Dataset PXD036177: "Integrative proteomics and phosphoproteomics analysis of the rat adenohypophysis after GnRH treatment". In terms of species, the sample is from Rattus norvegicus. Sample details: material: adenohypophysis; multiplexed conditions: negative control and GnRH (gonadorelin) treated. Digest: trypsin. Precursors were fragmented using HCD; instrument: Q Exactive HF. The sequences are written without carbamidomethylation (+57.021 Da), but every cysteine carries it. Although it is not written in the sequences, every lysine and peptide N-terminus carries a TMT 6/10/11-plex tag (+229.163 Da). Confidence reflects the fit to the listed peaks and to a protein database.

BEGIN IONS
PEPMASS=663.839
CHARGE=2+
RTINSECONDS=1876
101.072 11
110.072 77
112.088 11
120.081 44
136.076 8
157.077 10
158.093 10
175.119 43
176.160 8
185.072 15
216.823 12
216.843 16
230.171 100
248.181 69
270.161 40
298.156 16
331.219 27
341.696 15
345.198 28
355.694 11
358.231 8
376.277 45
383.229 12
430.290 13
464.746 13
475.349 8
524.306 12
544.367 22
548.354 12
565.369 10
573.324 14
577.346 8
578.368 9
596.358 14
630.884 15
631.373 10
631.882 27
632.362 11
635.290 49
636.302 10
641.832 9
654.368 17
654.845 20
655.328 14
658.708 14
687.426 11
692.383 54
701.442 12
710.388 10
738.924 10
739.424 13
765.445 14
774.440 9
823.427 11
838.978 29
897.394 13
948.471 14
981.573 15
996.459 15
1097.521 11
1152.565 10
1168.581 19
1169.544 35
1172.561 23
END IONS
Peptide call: TVFDMSGQGR
Reliability: 99%
Matched intensity: 35%; Bonds covered: 6 of 9; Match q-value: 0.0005; Measured neutral mass: 1325.663 Da; Order taken from the database: S6-G9
Annotation: y1+ (175.119) | y6+ (635.290) | y8+ (897.394) | y9+ (996.459) | b1+ (331.219) | b2+ (430.290) | b3+ (577.346) | b4+ (692.383) | b5+ (823.427) | b9+ (1152.565) | y1-NH3+ (158.093) | precursor-H2O++ (654.845) | precursor-NH3++ (655.328) | imm Q (101.072) | imm R-NH3 (112.088) | imm F (120.081) | tag ion (230.171)